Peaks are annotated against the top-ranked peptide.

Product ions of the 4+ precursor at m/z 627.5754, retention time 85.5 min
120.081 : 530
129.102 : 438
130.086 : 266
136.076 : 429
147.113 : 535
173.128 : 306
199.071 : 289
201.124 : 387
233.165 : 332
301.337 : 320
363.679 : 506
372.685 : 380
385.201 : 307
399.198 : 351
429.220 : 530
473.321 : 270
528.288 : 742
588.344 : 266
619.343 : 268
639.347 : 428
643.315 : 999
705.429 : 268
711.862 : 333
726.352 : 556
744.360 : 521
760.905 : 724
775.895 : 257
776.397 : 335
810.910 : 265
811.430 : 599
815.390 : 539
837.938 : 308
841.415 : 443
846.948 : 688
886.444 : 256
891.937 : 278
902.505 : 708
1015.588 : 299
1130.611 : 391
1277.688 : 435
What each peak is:
m/z 147.113: y1 +K
m/z 473.321: y4 +RLG
m/z 588.344: y5 +D
m/z 902.505: y8 +SNL
m/z 1015.588: y9 +I
m/z 1130.611: y10 +D
m/z 1277.688: y11 +F
m/z 639.347: y11^2
m/z 760.905: y14^2 +GSV
m/z 811.430: y15^2 +T
m/z 846.948: y16^2 +A
m/z 429.220: b5
m/z 528.288: b6 +V
m/z 643.315: b7 +D
m/z 744.360: b8 +T
m/z 372.685: b8^2
m/z 886.444: b10 +AA
m/z 129.102: y1-H2O
m/z 130.086: y1-NH3
m/z 837.938: y16-H2O^2
m/z 726.352: b8-H2O
m/z 363.679: b8-H2O^2
m/z 399.198: b9-H2O^2
m/z 173.128: int(IS-CO)
m/z 201.124: int(IS)
m/z 120.081: immonium F
Proposed peptides: {"RGTGGVDTAATGSVFDISNLDRLGK": "99%"}
Mods: none
Molecular formula: C105H175N33O38
Monoisotopic mass: 2506.2776 Da
Share of listed intensity explained: 73%
Cleavages seen: 14 of 24
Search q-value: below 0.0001
Species: Mus musculus
Precursor neutral mass: 2506.272 Da

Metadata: The sample was obtained from Mus musculus. Label-free total protein approach proteomics comparing young (1 month) and aged (22 month) mouse brains. Hippocampus, frontal cortex and cerebellum from five animals per age group were analysed to assess age-related changes in energy metabolism and neurotransmission proteins. Experimental condition: strain: C57BL/10J; extract: SDS lysate, MED FASP LysC and trypsin digest. The digesting enzyme was trypsin. The peptide ions were fragmented by HCD; the mass spectrometer was Q Exactive HF.